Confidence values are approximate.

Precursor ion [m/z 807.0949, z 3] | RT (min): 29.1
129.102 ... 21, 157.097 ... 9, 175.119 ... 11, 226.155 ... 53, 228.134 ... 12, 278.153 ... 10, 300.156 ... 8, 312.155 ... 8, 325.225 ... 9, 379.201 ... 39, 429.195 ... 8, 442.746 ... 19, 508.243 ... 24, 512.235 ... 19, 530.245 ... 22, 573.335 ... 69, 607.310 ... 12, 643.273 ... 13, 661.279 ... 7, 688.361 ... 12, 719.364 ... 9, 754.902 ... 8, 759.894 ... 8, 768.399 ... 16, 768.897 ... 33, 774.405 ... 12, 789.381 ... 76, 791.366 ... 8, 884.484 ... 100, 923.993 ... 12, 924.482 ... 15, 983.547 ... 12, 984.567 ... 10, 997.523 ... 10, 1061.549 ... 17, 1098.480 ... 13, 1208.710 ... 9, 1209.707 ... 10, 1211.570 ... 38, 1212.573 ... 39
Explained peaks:
- 175.119: y1 +R
- 573.335: y5
- 688.361: y6 +D
- 884.484: y8 +PV
- 442.746: y8(2+)
- 983.547: y9 +V
- 1208.710: y11 +PK
- 157.097: b2 +VG
- 228.134: b3 +A
- 1098.480: b11
- 1211.570: b12 +L
- 768.399: b15(2+) +PKV
- 129.102: a2
- 226.155: internal PK
- 312.155: internal PVD
- 325.225: internal PKV
- 1209.707: y11 M+1
- 1212.573: b12 M+1
Best match: VGAAGAFHEEELPKVPVDPTSLR
Estimated confidence: good
Formula: C108H171N29O34 | Precursor mass error: +3.5 ppm | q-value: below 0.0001 | Source protein: MotA/TolQ/ExbB proton channel (Amuc_1238, B2URH8) | Location: 236-258 | Order not fixed by the main ion series: V1-G2, A4-E11, P13-K14, P16-V17, P19-L22

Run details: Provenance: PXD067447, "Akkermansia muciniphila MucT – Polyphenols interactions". Biological source: Akkermansia muciniphila ATCC BAA-835. Recorded for this sample: strain: MucT (ATCC BAA-835); material: cells; medium: basal medium; treatment: vehicle control; time: 12 h. Proteolysis was carried out with trypsin. Spectra were acquired by HCD fragmentation; the instrument was Orbitrap Exploris 480.